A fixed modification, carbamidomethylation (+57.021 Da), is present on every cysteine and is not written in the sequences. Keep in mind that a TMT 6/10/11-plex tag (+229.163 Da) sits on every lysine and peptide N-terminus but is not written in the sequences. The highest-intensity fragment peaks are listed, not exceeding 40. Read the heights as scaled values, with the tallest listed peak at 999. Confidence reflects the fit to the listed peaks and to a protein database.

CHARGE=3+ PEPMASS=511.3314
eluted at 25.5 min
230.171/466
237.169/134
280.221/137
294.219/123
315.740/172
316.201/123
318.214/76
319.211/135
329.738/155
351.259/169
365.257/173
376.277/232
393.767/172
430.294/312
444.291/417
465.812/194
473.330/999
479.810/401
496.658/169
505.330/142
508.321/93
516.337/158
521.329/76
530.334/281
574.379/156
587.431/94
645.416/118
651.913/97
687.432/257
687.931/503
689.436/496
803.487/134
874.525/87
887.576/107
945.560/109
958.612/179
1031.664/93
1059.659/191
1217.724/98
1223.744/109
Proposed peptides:
1) KAAGTATPK [99%]
Theoretical neutral mass: 1530.9702 Da | Explained intensity: 60% | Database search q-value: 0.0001 | Measured neutral mass: 1530.972 Da | Order taken from the database: none
Peak identities:
230.171/466 [cleaved tag]
237.169/134 [y2++]
280.221/137 [?]
294.219/123 [b1++]
315.740/172 [?]
316.201/123 [?]
318.214/76 [?]
319.211/135 [?]
329.738/155 [b2++]
351.259/169 [?]
365.257/173 [b3++]
376.277/232 [y1]
393.767/172 [b4++]
430.294/312 [?]
444.291/417 [b5++]
465.812/194 [?]
473.330/999 [y2]
479.810/401 [b6++]
496.658/169 [?]
505.330/142 [p-H2O+++]
508.321/93 [?]
516.337/158 [?]
521.329/76 [b7-H2O++]
530.334/281 [b7++]
574.379/156 [y3]
587.431/94 [b1]
645.416/118 [y4]
651.913/97 [?]
687.432/257 [?]
687.931/503 [?]
689.436/496 [?]
803.487/134 [y6]
874.525/87 [y7]
887.576/107 [b5]
945.560/109 [y8]
958.612/179 [b6]
1031.664/93 [a7]
1059.659/191 [b7]
1217.724/98 [?]
1223.744/109 [?]

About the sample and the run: Sample: Cricetulus griseus. The sample: tmt channels: CHO-K1-IgG cells, CHL-YN-IgG cells, lung tissue (triplicates); fraction: 24. Digested with trypsin. Peptides were fragmented with HCD and the spectra were recorded on Orbitrap Fusion Lumos.